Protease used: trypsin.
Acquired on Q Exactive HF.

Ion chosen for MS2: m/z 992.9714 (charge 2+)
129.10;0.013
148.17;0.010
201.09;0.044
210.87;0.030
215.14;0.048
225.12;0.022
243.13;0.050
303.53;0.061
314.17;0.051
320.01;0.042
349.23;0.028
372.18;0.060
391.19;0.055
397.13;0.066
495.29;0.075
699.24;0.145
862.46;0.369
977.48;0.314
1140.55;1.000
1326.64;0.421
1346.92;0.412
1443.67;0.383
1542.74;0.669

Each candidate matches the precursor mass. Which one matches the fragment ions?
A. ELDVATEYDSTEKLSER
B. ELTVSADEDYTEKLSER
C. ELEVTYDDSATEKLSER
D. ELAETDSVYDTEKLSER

The answer is D.

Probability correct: 99%
Matched peaks: 201.09 [internal AE] | 215.14 [a2] | 225.12 [b2-H2O] | 243.13 [b2] | 314.17 [b3] | 391.19 [y3] | 862.46 [y7] | 977.48 [y8] | 1140.55 [y9] | 1326.64 [y11]